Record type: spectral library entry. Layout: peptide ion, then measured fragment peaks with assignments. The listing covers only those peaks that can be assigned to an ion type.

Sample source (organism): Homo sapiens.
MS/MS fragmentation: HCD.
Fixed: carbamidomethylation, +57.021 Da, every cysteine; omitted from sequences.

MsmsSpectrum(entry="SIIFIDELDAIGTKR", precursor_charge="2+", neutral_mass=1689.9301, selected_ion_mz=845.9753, mz=[120.082, 173.129, 175.119, 183.114, 201.124, 229.120, 233.166, 242.151, 243.133, 261.162, 314.208, 461.277, 645.406, 760.432, 873.516, 1002.565], intensity=[158, 783, 178, 101, 999, 140, 266, 210, 136, 148, 774, 294, 687, 269, 314, 233], assignment=["immonium F", "a2", "y1", "b2-H2O", "b2", "internal ID", "internal IF-CO", "internal AIG", "internal EL", "internal IF", "b3", "b4", "y6", "y7", "y8", "y9"])
Estimated probability: 0.99

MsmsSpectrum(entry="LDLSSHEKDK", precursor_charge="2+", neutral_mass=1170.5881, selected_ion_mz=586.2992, mz=[84.045, 84.081, 86.097, 101.107, 110.071, 129.102, 130.086, 147.112, 201.123, 229.117, 239.113, 244.129, 262.138, 267.108, 316.150, 342.201, 372.185, 390.234, 406.697, 415.700, 463.238, 472.244, 519.280, 520.757, 529.759, 577.295, 656.330, 743.366, 782.366, 812.389, 830.396, 910.450, 943.477, 1025.489, 1058.499], intensity=[28, 387, 999, 30, 174, 493, 198, 415, 339, 403, 23, 26, 185, 89, 25, 89, 27, 106, 43, 99, 160, 638, 107, 53, 302, 321, 125, 206, 88, 48, 397, 60, 187, 94, 82], assignment=["immonium E-H2O", "immonium K-NH3", "immonium L/I", "immonium K", "immonium H", "y1-H2O", "y1-NH3", "y1", "a2", "b2", "internal HE-CO", "y2-H2O", "y2", "internal HE", "internal DLS", "b3", "y6 2+", "y3", "y7-H2O 2+", "y7 2+", "y8-H2O 2+", "y8 2+", "y4", "y9-H2O 2+", "y9 2+", "precursor-H2O 2+", "y5", "y6", "b7", "y7-H2O", "y7", "b8", "y8", "b9", "y9"])
Estimated probability: 0.99

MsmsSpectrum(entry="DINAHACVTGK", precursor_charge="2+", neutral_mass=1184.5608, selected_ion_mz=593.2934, mz=[110.072, 129.103, 130.087, 133.044, 147.114, 158.094, 186.089, 186.125, 201.125, 204.135, 209.105, 229.120, 305.184, 343.164, 386.694, 404.255, 414.199, 422.214, 470.726, 479.238, 523.269, 535.776, 551.256, 564.288, 584.785, 622.301, 635.322, 772.380, 782.332, 843.416, 881.402, 957.466], intensity=[282, 387, 200, 45, 296, 64, 63, 111, 999, 325, 83, 224, 255, 237, 269, 43, 76, 69, 43, 193, 73, 83, 88, 147, 104, 71, 330, 305, 95, 154, 50, 150], assignment=["immonium H", "y1-H2O", "y1-NH3", "immonium C(cam)", "y1", "internal NA-CO", "internal NA", "y2-H2O", "a2", "y2", "internal AH", "b2", "y3", "b3", "y7 2+", "y4", "b4", "y8 2+", "y9-NH3 2+", "y9 2+", "a5", "y10 2+", "b5", "y5", "precursor-NH3 2+", "b6", "y6", "y7", "b7", "y8", "b8", "y9"])
Estimated probability: 0.99